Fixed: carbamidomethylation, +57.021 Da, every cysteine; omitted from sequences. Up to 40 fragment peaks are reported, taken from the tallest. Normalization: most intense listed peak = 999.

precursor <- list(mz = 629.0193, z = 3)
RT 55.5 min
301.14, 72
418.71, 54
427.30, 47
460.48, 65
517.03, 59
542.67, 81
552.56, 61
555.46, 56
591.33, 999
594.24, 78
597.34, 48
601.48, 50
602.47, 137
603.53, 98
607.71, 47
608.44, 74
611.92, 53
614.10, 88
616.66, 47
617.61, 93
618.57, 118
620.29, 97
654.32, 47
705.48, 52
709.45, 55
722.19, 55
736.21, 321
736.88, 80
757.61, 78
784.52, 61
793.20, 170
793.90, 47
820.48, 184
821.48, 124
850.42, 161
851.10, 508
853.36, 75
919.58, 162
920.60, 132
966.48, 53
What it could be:
1) GKDNPAAQALVDYLKGPK: 0.99
PTMs: none; Elemental formula: C84H137N23O26; Theoretical neutral mass: 1884.0105 Da; Explained intensity: 31%; Cleavages seen: 8 of 17; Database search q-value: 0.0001; Precursor neutral mass: 1884.036 Da
Labelled peaks: 736.21: y(14)^2 | 820.48: y(7) | 793.20: y(15)^2 or b(15)^2 | 919.58: y(8) | 850.42: y(16)^2 | 853.36: b(9) | 460.48: y(8)^2 | 552.56: y(10)^2 | 517.03: y(9)^2 | 966.48: b(10) | 705.48: y(6) | 616.66: y(11)^2 | 654.32: b(7) | 427.30: b(9)^2

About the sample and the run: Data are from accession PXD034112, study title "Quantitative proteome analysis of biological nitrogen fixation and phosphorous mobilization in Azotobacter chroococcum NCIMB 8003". Recorded for this sample: organism: Azotobacter chroococcum; strain: NCIMB 8003; material: cells. Peptides were generated by digestion with trypsin. These are CID spectra acquired on Orbitrap Fusion. Low-resolution MS/MS; allow 0.5 m/z on fragment masses.